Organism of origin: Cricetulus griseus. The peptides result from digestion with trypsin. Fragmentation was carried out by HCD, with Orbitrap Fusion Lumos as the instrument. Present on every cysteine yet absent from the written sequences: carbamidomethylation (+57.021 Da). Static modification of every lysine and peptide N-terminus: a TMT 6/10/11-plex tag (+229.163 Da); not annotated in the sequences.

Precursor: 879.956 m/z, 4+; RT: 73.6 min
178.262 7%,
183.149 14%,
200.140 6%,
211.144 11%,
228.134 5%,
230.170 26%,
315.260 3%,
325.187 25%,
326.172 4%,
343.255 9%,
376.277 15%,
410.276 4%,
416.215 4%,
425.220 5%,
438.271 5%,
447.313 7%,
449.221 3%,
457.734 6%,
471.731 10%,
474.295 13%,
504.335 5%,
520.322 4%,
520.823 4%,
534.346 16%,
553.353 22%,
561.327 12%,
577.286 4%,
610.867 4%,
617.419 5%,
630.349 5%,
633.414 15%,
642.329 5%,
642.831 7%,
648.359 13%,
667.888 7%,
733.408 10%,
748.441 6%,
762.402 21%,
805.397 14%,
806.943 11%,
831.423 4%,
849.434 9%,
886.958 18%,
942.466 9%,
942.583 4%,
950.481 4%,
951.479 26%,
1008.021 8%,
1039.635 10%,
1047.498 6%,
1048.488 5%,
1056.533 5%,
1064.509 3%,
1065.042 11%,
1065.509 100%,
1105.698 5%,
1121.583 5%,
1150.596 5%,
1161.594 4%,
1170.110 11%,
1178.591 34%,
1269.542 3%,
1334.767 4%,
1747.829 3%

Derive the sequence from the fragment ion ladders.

The precursor ion (m/z 879.956, charge 4+) has a neutral mass of 3515.795 Da.

y ladder (C-terminus first), start = water + proton (19.018):
y1 376.277: +357.259 = K(+229.16)
y2 447.313: +71.036 = A
y3 534.346: +87.033 = S
y4 633.414: +99.068 = V
y5 748.441: +115.027 = D
y6 1105.698: +357.257 = K(+229.16)
y8 1334.767: +229.069 = a mass that would fit D + N
From the last y ion up to MH+: 2182.04 = a stretch that the mass alone does not identify

b ladder, starting at 1.007 for a proton, read from the N-terminus:
b1 343.255: +342.248 = L/I with the terminal +229.16
b2 474.295: +131.040 = M
b3 561.327: +87.032 = S
b4 648.359: +87.032 = S
b5 762.402: +114.043 = N
b6 849.434: +87.032 = S
b7 950.481: +101.047 = T
b8 1065.509: +115.028 = D
b9 1178.591: +113.082 = L/I

Across the two ladders, b 1178.591 to the complement of y 1334.767: 1004.45 = a stretch that the mass alone does not identify

The steps fix LMSSNSTDL{1004.45}{229.069}KDVSAK, where a mass stands for residues that they leave open. L stands for leucine or isoleucine, which have the same mass.

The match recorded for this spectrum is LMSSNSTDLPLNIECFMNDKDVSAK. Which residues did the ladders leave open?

PLNIEC(cam)FM accounts for the 1004.45 gap (calc. 1004.446).
ND accounts for the 229.069 gap (calc. 229.070).
The peptide's calculated mass is 3515.792 Da.

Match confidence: 99%
Peaks accounted for: y1 at 376.277, y2 at 447.313, y3 at 534.346, y4 at 633.414, y5 at 748.441, y6 at 1105.698, y6^2+ at 553.353, y7^2+ at 610.867, y8 at 1334.767, y8^2+ at 667.888, y9^2+ at 733.408, y10^2+ at 806.943, y11^2+ at 886.958, y12^2+ at 951.479, y13^2+ at 1008.021, y14^2+ at 1065.042, y15^2+ at 1121.583, y16^2+ at 1170.110, b1 at 343.255, b2 at 474.295, b3 at 561.327, b4 at 648.359, b5 at 762.402, b6 at 849.434, b7 at 950.481, b8 at 1065.509, b9 at 1178.591, y12-H2O^2+ at 942.466, y14-NH3^2+ at 1056.533, y16-NH3^2+ at 1161.594, b4-H2O at 630.349, b6-H2O at 831.423, b8-H2O at 1047.498, b8-NH3 at 1048.488, a1 at 315.260, a9 at 1150.596, int. LP-CO at 183.149, int. LN-CO at 200.140, int. LP at 211.144, int. LN at 228.134, int. PLN at 325.187, int. DLP at 326.172, int. LPLN at 438.271, whole tag at 230.170
Another precursor seems to contribute: TMDIDHILDWQPPEVIQK [z=3] - y2 at 504.335, b3 at 577.286, y3 at 617.419, b5 at 805.397, y6 at 942.583, y7 at 1039.635